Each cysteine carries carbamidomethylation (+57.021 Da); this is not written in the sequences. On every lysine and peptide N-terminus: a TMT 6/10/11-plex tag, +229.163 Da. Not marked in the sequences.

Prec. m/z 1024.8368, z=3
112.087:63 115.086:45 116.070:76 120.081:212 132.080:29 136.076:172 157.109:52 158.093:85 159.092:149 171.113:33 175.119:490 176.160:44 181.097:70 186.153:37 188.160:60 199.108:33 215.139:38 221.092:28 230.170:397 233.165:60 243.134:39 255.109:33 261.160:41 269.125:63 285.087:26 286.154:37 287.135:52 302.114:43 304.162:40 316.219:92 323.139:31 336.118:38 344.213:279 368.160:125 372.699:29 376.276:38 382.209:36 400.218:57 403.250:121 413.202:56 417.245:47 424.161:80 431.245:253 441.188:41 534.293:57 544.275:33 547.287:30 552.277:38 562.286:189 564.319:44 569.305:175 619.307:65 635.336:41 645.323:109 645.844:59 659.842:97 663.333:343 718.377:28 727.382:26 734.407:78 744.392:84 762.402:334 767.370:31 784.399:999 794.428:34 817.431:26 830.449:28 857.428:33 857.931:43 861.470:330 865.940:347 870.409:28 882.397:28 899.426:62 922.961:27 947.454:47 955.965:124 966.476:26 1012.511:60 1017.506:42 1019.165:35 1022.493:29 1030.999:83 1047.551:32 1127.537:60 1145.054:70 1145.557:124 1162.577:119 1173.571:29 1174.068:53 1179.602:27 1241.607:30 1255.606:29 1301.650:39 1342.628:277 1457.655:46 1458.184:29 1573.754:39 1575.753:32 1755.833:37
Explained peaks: Imm-R-NH3 112.09 | Imm-F 120.08 | Imm-Y 136.08 | y1-H2O 157.11 | y1-NH3 158.09 | Imm-W 159.09 | int. PT-CO 171.11 | y1 175.12 | int. PT-H2O 181.10 | int. PT 199.11 | int. EI-CO 215.14 | int. GY 221.09 | whole tag 230.17 | int. FL-CO 233.17 | int. EI 243.13 | int. FL 261.16 | y2-H2O 286.15 | y2-NH3 287.14 | int. WD 302.11 | y2 304.16 | a1 316.22 | int. N[Deamidated]GY 336.12 | b1 344.21 | int. GYF 368.16 | y3-NH3 400.22 | a2 403.25 | int. PTVD 413.20 | y3 417.25 | b2 431.25 | a3 534.29 | b3-H2O 544.28 | y4-NH3 547.29 | b3 562.29 | y4 564.32 | a4 635.34 | b4-H2O 645.32 | b9²⁺ 659.84 | b4 663.33 | y5 727.38 | a5 734.41 | b5-H2O 744.39 | b5 762.40 | y6-NH3 767.37 | y6 784.40 | b13-NH3²⁺ 857.43 | b13-NH3²⁺ 13C 857.93 | b6 861.47 | b13²⁺ 865.94 | y7-NH3 882.40 | y7 899.43 | b15²⁺ 922.96 | y17-NH3²⁺ 947.45 | y17²⁺ 955.97 | b16²⁺ 966.48 | y8 1012.51 | precursor-NH3³⁺ 1019.17 | b17-NH3²⁺ 1022.49 | b17²⁺ 1031.00 | b7 1047.55 | b19²⁺ 1145.05 | b8-NH3 1145.56 | b8 1162.58 | b20²⁺ 1173.57 | b20²⁺ 13C 1174.07 | b9-NH3 1301.65 | y12 1342.63 | y13 1457.66
Putative IDs:
* NSMTVVWDRPTVDGGSEIN[Deamidated]GYFLER (0.99)
Modifications: deamidation on N19
Precursor error: +0.8 ppm
Explained intensity: 84%
Cleavages seen: 21 of 24
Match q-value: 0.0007
Neutral mass: 3071.489 Da
Residues the ladder does not order: P10-V12

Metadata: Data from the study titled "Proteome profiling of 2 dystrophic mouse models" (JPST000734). Material from Mus musculus was analysed. Conditions of this sample: strain: C57BL/6 background; material: tibialis anterior muscle; health: mixed: healthy and Duchenne muscular dystrophy models; time: 80 weeks of age; multiplexed genotypes: wild type, mdx, mdx52 (3 mice each); fraction: IEF fraction 23. For digestion, trypsin was used. Peptides were fragmented with HCD and the spectra were recorded on Q Exactive.